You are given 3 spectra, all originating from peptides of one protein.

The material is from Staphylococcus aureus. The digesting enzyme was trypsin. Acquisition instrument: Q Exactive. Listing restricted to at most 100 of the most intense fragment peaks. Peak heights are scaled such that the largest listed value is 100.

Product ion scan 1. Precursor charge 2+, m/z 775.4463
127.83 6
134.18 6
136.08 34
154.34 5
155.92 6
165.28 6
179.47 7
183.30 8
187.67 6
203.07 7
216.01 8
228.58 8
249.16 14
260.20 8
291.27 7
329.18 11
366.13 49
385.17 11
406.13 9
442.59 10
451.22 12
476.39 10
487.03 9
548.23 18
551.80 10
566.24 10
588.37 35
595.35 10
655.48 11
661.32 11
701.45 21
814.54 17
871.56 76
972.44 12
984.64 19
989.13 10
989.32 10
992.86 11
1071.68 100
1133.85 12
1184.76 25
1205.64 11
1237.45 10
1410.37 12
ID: SDYISLGLISQILK
ID confidence: 99%
Assignments: y10 = 1071.68, y8 = 871.56, b3 = 366.13, y5 = 588.37, imm Y = 136.08, y11 = 1184.76, y6 = 701.45, y9 = 984.64, b5-H2O = 548.23, y7 = 814.54, b6-H2O = 661.32, b5 = 566.24, y2 = 260.20, b2 = 203.07

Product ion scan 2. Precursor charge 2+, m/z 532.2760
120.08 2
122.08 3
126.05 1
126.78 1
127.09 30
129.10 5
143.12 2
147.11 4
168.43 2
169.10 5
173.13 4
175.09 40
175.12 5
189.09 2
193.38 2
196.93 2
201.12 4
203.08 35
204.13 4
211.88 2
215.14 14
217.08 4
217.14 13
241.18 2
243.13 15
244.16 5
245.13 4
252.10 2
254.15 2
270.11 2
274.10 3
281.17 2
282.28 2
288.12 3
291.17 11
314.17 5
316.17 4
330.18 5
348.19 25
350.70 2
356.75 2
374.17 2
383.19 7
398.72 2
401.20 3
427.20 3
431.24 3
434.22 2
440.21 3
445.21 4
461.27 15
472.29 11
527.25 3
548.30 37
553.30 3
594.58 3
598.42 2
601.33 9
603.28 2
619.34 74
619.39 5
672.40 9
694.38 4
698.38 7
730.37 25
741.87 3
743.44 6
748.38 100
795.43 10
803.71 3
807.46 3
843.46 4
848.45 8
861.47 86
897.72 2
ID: AMIEASLGSGK
ID confidence: 99%
Assignments: y8 = 748.38, y9 = 861.47, y7 = 619.34, a2 = 175.09, y6 = 548.30, b2 = 203.08, y8-H2O = 730.37, y4 = 348.19, y5 = 461.27, internal IE = 243.13, internal IE-CO = 215.14, internal MI-CO = 217.14, y3 = 291.17, y7-H2O = 601.33, internal IEA = 314.17, y1-H2O = 129.10, y4-H2O = 330.18, b3 = 316.17, internal SL-CO = 173.13, y9-H2O = 843.46, b4 = 445.21, internal MI = 245.13, y2 = 204.13, y1 = 147.11, internal SL = 201.12, y9²⁺ = 431.24, internal IEAS = 401.20, b4-H2O = 427.20, internal EAS = 288.12, b6 = 603.28, internal MIE = 374.17, internal EAS-H2O = 270.11

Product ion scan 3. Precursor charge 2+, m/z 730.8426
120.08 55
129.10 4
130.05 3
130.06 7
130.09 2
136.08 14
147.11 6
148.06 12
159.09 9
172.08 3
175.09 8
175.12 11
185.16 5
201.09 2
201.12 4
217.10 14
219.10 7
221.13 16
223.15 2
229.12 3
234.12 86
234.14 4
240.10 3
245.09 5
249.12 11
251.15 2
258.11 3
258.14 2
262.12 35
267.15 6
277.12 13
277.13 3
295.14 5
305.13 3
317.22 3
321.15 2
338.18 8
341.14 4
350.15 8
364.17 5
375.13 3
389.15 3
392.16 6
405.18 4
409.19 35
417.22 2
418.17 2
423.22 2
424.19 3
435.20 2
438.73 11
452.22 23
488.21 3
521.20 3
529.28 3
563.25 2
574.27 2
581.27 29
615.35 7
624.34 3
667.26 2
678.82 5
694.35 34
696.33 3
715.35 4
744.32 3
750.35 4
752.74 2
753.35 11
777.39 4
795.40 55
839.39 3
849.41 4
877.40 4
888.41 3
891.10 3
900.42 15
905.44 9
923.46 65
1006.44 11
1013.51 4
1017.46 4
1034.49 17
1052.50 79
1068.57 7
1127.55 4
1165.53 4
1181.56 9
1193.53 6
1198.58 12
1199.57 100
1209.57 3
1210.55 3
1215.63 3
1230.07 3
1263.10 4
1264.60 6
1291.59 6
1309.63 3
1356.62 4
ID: NFFEQTLENYR
ID confidence: 99%
Assignments: y9 = 1199.57, a2 = 234.12, y8 = 1052.50, y7 = 923.46, y6 = 795.40, imm F = 120.08, b3 = 409.19, b2 = 262.12, y5 = 694.35, y4 = 581.27, y3 = 452.22, y8-H2O = 1034.49, imm Y = 136.08, internal FE = 277.12, y1 = 175.12, internal FE-CO = 249.12, y7-H2O = 905.44, y9-H2O = 1181.56, y2 = 338.18, internal FF-CO = 267.15, b3-NH3 = 392.16, b2-NH3 = 245.09, internal FF = 295.14, internal FEQ = 405.18, y6-H2O = 777.39, internal EQ = 258.11, internal FFE = 424.19, internal EQ-H2O = 240.10, b4-NH3 = 521.20, y2-NH3 = 321.15, y3-NH3 = 435.20, y4-H2O = 563.25
Probable second peptide in the scan: YVANLFFENSTR (2+, m/z 730.86): y6 = 753.35, y7 = 900.42, y8 = 1013.51, y9 = 1127.55, y10 = 1198.58

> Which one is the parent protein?
3'-5' exonuclease DinG (dinG, Q99U34).

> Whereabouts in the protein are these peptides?
AMIEASLGSGK (272-282), SDYISLGLISQILK (339-352), NFFEQTLENYR (866-876).

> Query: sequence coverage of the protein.
4%, that is 36 of 897 residues.